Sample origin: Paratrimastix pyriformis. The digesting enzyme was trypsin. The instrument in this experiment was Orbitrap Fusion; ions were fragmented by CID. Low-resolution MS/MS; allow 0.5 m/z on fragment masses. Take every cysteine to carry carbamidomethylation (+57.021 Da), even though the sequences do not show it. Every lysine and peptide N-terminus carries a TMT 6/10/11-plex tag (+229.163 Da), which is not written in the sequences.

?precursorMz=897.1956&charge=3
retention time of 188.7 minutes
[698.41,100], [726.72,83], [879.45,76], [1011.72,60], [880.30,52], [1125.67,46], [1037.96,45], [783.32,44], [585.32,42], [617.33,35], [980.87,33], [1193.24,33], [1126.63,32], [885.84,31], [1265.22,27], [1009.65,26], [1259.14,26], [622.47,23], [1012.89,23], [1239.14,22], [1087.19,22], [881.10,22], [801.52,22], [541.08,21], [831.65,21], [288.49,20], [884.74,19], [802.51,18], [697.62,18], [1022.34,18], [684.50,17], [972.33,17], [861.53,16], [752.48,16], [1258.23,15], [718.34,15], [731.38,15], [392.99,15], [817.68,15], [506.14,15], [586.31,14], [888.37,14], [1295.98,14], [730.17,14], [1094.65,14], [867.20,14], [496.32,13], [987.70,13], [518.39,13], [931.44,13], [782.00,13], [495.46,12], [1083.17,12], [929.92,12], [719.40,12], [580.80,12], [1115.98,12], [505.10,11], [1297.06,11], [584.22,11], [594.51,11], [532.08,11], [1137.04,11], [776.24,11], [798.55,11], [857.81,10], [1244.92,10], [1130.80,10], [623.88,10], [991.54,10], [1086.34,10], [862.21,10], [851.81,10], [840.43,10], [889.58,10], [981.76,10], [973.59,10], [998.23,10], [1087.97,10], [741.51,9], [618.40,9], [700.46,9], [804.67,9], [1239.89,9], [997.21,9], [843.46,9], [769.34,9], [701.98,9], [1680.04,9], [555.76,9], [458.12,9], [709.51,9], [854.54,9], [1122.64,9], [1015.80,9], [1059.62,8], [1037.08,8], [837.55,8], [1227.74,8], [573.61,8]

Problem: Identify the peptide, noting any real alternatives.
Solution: {"EIIPITLAENAGLNPIAIVTELR": "98%"}

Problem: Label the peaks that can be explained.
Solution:
- 518.39: y4
- 617.33: y5
- 801.52: y7
- 1011.72: y9
- 1125.67: y10
- 585.32: b3
- 1009.65: b7
- 726.72: b12^2+
- 783.32: b13^2+
- 980.87: b17^2+
- 1037.08: b18^2+
- 1258.23: b22^2+
- 879.45: b15-H2O^2+
- 586.31: b3 M+1
- 618.40: y5 M+1
- 1012.89: y9 M+1
- 1126.63: y10 M+1

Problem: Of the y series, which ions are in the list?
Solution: y4, y5, y7, y9 and y10.

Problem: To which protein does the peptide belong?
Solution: T-complex protein 1 subunit delta (PAPYR_8727, A0ABQ8UA52), residues 438 to 460.

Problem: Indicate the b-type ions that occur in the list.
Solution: b3, b7, b12, b13, b17, b18 and b22.